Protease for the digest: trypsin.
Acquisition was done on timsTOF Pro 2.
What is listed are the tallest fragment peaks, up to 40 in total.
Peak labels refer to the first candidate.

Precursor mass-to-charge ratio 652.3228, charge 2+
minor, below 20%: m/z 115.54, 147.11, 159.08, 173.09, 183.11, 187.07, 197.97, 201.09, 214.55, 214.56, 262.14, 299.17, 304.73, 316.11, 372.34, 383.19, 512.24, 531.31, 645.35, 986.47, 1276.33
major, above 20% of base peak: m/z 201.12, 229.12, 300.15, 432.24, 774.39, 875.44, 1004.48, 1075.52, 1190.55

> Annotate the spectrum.
147.11	y1
159.08	int. DA-28
173.09	int. AE-28
187.07	int. DA
201.09	int. AE
201.12	a2
229.12	b2
262.14	y2
300.15	b3
316.11	int. DAE
432.24	y4
512.24	b5-18
531.31	y5
645.35	y6
774.39	y7
875.44	y8
986.47	y9-18
1004.48	y9
1075.52	y10
1190.55	y11

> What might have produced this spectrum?
IDAETENVGIDK - 99%

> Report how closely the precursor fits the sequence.
The calculated m/z equals 652.3224; accordingly, the error equals +0.6 ppm.

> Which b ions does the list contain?
b2 and b3.